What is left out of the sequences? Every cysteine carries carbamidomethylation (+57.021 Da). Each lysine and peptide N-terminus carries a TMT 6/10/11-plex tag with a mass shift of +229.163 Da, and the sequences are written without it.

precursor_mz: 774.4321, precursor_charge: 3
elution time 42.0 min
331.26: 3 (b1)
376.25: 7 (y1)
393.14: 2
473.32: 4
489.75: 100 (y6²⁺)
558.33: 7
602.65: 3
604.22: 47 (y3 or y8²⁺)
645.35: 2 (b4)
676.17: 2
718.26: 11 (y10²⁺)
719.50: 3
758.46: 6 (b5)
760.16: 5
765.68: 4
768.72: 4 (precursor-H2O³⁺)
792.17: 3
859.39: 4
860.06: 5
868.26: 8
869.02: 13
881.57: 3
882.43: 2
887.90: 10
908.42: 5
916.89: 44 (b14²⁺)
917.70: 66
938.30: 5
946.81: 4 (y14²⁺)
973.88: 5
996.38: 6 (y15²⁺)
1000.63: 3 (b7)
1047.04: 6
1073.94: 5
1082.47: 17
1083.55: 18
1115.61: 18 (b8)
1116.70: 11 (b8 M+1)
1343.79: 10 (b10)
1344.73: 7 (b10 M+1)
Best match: TVQSLEIDLDSMRN(deam)LK
Estimated probability: 95%
Chemical formula: C94[13C]8H175N23[15N]2O33S; Monoisotopic mass: 2320.2714 Da; Error: +1.3 ppm; Matched intensity: 58%; From protein: Keratin, type I cytoskeletal 18 (KRT18, P05783); Taxon: Homo sapiens; Observed mass: 2320.274 Da; Order taken from the database: Q3-S4, L9-D10, S11-N14

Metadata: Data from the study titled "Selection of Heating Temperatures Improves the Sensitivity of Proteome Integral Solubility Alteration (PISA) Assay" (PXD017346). The sample was sourced from Homo sapiens. Recorded for this sample: material: cell line lysate. Digested with trypsin. Fragment spectra were generated by CID and measured on Orbitrap Fusion. Expect fragment mass errors of up to 0.5 m/z.